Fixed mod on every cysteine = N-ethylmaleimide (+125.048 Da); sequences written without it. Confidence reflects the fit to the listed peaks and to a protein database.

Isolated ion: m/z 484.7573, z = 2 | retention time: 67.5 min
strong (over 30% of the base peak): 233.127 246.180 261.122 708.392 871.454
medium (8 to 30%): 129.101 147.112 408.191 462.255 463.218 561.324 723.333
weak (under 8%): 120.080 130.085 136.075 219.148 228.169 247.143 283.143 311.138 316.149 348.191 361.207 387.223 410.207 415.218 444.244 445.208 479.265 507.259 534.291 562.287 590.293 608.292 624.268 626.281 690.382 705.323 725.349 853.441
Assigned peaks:
mz,ion
120.08,imm F
129.10,y1-18
130.09,y1-17
136.08,imm Y
147.11,y1
219.15,FV-28 internal
228.17,y2-18
233.13,a2
246.18,y2
247.14,FV internal
261.12,b2
283.14,YF-28 internal
311.14,YF internal
316.15,VTD internal
348.19,FVT internal
361.21,y3
408.19,b3
410.21,YFV internal
415.22,VTDV internal
444.24,y4-18
462.26,y4
463.22,FVTD internal
479.27,a4
507.26,b4
561.32,y5
590.29,b5-18
690.38,y6-18
705.32,b6-18
708.39,y6
723.33,b6
853.44,y7-18
871.45,y7
Sequences that fit: {"PYFVTDVK": "99%"}
Chemical formula: C47H69N9O13
Monoisotopic mass: 967.5015 Da
Mass error: -1.5 ppm
Peptide ends: one end was not made by the enzyme
Order not fixed by the main ion series: none

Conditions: Species in the dataset: Yarrowia lipolytica and Rhodotorula toruloides. The sample: strain: IFO0880; material: cells; method: label-free data-dependent acquisition, Orbitrap Fusion Lumos. The peptides result from digestion with trypsin. The spectra were recorded with HCD fragmentation.